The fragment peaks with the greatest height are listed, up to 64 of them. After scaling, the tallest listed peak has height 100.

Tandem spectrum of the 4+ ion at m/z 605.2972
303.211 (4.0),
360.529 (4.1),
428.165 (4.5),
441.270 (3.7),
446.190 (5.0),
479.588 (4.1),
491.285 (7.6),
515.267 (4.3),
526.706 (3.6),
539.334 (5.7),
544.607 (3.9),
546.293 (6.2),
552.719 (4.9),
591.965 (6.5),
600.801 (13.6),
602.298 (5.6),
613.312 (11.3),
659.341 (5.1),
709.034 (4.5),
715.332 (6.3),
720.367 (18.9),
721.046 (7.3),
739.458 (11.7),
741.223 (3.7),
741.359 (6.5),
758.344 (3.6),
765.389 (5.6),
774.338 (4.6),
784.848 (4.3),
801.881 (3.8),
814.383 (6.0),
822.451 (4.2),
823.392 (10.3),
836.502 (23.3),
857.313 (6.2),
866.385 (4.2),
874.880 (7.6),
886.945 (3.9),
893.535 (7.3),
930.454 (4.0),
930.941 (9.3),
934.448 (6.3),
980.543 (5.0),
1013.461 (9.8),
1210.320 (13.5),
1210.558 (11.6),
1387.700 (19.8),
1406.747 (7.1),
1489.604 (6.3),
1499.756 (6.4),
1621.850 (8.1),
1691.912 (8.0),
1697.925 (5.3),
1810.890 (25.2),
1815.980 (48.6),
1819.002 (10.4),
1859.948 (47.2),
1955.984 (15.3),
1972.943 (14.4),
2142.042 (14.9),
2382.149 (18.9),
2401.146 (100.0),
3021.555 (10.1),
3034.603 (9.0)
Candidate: QMWISKQEYDESGPSIVHRK, 0.99
Molecular formula: C106H164N30O33S
Intensity explained: 31%
Bond coverage: 10 of 19
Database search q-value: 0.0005
Precursor neutral mass: 2417.160 Da
Ions assigned:
303.211 (4.0) <y2>,
360.529 (4.1) <none>,
428.165 (4.5) <none>,
441.270 (3.7) <none>,
446.190 (5.0) <b3>,
479.588 (4.1) <none>,
491.285 (7.6) <none>,
515.267 (4.3) <none>,
526.706 (3.6) <none>,
539.334 (5.7) <y4>,
544.607 (3.9) <none>,
546.293 (6.2) <y10-H2O^2>,
552.719 (4.9) <none>,
591.965 (6.5) <none>,
600.801 (13.6) <precursor-H2O^4>,
602.298 (5.6) <none>,
613.312 (11.3) <none>,
659.341 (5.1) <none>,
709.034 (4.5) <none>,
715.332 (6.3) <none>,
720.367 (18.9) <y18^3>,
721.046 (7.3) <none>,
739.458 (11.7) <y6>,
741.223 (3.7) <none>,
741.359 (6.5) <none>,
758.344 (3.6) <none>,
765.389 (5.6) <none>,
774.338 (4.6) <none>,
784.848 (4.3) <none>,
801.881 (3.8) <none>,
814.383 (6.0) <y14-NH3^2>,
822.451 (4.2) <none>,
823.392 (10.3) <none>,
836.502 (23.3) <y7>,
857.313 (6.2) <none>,
866.385 (4.2) <none>,
874.880 (7.6) <b15-H2O^2>,
886.945 (3.9) <y15^2>,
893.535 (7.3) <y8>,
930.454 (4.0) <y16^2>,
930.941 (9.3) <none>,
934.448 (6.3) <none>,
980.543 (5.0) <none>,
1013.461 (9.8) <none>,
1210.320 (13.5) <none>,
1210.558 (11.6) <none>,
1387.700 (19.8) <y12>,
1406.747 (7.1) <none>,
1489.604 (6.3) <none>,
1499.756 (6.4) <none>,
1621.850 (8.1) <none>,
1691.912 (8.0) <none>,
1697.925 (5.3) <none>,
1810.890 (25.2) <none>,
1815.980 (48.6) <none>,
1819.002 (10.4) <none>,
1859.948 (47.2) <y16>,
1955.984 (15.3) <y17-NH3>,
1972.943 (14.4) <none>,
2142.042 (14.9) <y18-NH3>,
2382.149 (18.9) <none>,
2401.146 (100.0) <none>,
3021.555 (10.1) <none>,
3034.603 (9.0) <none>

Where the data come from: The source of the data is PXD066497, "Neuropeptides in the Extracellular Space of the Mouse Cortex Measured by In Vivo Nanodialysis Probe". The specimen is from Mus musculus. Digestion: none; peptides measured without protease treatment. What were the spectra measured on? timsTOF Pro.